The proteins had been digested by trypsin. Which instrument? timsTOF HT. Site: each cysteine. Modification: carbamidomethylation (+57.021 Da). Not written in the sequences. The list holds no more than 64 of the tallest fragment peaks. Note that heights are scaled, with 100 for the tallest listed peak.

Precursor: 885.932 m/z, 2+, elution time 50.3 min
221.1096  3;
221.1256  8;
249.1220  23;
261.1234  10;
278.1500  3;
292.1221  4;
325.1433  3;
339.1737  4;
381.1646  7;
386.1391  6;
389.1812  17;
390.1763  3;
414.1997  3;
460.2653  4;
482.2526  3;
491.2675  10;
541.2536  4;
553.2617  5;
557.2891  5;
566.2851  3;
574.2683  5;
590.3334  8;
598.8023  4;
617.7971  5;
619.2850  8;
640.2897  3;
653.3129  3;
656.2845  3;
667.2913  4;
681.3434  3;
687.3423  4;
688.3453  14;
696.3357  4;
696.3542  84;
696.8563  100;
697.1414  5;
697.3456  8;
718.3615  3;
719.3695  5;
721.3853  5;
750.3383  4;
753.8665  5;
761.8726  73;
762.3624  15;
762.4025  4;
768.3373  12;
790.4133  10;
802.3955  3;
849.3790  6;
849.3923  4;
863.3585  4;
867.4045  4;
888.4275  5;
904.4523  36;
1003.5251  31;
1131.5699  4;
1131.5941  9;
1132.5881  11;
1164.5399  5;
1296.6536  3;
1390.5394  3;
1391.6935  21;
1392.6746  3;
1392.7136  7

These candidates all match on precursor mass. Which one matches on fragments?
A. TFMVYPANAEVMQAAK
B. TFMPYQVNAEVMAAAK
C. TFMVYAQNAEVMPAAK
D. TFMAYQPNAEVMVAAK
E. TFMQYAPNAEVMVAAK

Choice B (TFMPYQVNAEVMAAAK). b and y ion matches: 4 for A, 15 for B, 4 for C, 4 for D and 4 for E.

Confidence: high
Labelled peaks: {"491.2675": "y5", "590.3334": "y6 +V", "719.3695": "y7 +E", "790.4133": "y8 +A", "904.4523": "y9 +N", "1003.5251": "y10 +V", "1131.5941": "y11 +Q", "566.2851": "y11++", "1391.6935": "y13 +PY", "696.3542": "y13++", "761.8726": "y14++ +M", "249.1220": "b2 +TF", "640.2897": "b5 +MPY", "768.3373": "b6 +Q", "867.4045": "b7 +V", "557.2891": "y11-H2O++", "687.3423": "y13-H2O++", "750.3383": "b6-H2O", "849.3923": "b7-H2O", "221.1256": "a2", "261.1234": "int. PY", "389.1812": "int. PYQ", "414.1997": "int. VNAE", "696.8563": "y13++ M+1", "1132.5881": "y11 M+1"}